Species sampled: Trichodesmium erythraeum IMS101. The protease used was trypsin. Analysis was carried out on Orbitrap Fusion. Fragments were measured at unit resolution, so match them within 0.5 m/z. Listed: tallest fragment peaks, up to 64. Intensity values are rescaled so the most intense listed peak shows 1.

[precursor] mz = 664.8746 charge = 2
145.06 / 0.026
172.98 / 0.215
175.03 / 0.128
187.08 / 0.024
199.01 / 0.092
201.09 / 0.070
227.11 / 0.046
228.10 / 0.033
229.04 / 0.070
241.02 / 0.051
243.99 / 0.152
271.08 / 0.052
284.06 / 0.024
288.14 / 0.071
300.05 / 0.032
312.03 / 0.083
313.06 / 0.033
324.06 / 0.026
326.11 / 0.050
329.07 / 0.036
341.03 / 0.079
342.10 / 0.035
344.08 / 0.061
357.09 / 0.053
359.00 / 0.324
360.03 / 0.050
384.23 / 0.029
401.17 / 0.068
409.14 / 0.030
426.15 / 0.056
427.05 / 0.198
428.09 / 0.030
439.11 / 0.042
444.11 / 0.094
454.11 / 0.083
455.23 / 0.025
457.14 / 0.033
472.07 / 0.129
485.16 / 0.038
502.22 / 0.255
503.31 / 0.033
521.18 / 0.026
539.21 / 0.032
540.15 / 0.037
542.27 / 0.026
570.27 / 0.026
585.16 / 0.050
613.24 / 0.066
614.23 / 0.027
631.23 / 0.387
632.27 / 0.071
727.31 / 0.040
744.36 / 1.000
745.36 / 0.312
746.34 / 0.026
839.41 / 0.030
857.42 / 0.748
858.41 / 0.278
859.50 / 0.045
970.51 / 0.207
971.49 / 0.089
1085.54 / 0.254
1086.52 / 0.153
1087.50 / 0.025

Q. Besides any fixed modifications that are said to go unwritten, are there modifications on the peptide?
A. No reportable modification.

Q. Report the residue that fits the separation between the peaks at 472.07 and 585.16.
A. A gap of 113.09 fits leucine or isoleucine (L/I), residue mass 113.08.

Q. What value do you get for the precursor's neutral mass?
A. That works out to 1327.735 Da: (m/z − 1.00728) × 2.

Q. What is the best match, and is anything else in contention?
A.
1. DGADLLLETLLR | 99%

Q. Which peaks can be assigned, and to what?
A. 145.06 a(2)+ | 172.98 b(2)+ | 175.03 y(1)+ | 243.99 b(3)+ | 271.08 y(2)-NH3+ | 288.14 y(2)+ | 341.03 b(4)-H2O+ | 359.00 b(4)+ | 360.03 b(4)+ iso1 | 384.23 y(3)-NH3+ | 401.17 y(3)+ | 444.11 a(5)+ | 454.11 b(5)-H2O+ | 455.23 b(5)-H2O+ iso1 | 472.07 b(5)+ | 485.16 y(4)-NH3+ | 502.22 y(4)+ | 503.31 y(4)+ iso1 | 585.16 b(6)+ | 613.24 y(5)-H2O+ | 631.23 y(5)+ | 632.27 y(5)+ iso1 | 727.31 y(6)-NH3+ | 744.36 y(6)+ | 745.36 y(6)+ iso1 | 839.41 y(7)-H2O+ | 857.42 y(7)+ | 858.41 y(7)+ iso1 | 970.51 y(8)+ | 971.49 y(8)+ iso1 | 1085.54 y(9)+ | 1086.52 y(9)+ iso1

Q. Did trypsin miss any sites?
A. No missed sites.

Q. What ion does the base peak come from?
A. m/z 744.36, ion y(6)+, the last 6 residues (LETLLR), charge 1+.

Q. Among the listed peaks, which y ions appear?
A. y1, y2, y3, y4, y5, y6, y7, y8 and y9.